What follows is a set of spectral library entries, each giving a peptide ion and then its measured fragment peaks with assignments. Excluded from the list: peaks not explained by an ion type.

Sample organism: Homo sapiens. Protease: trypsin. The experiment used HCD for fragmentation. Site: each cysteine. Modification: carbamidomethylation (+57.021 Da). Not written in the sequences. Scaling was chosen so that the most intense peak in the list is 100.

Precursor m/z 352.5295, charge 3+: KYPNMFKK
120.082	27	imm(F)
129.103	100	y1-18
130.087	16	y1-17
136.076	30	imm(Y)
147.114	17	y1
212.104	33	int(PN)
233.129	4	int(YP-28)
257.198	6	y2-18
261.125	6	int(YP)
274.156	8	b2-18
275.140	17	b2-17
275.209	11	y2
276.172	27	int(FK)
292.167	11	b2
343.145	13	int(PNM)
375.168	4	int(YPN)
382.710	7	y6^2
393.160	6	int(NMF)
422.278	24	y3
486.236	18	b4-17
490.215	6	int(PNMF)
503.263	8	b4
553.321	13	y4
667.363	14	y5
747.387	4	y6-17
764.421	8	y6
Conf.: 99%

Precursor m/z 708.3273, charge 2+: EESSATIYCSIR
415.147	6	b4-18
535.266	27	y4
587.229	7	b6-18
681.304	9	y5-17
698.329	96	y5
811.414	61	y6
912.461	100	y7
965.496	7	y8-18
983.498	40	y8
1070.530	35	y9
1157.562	59	y10
Conf.: 99%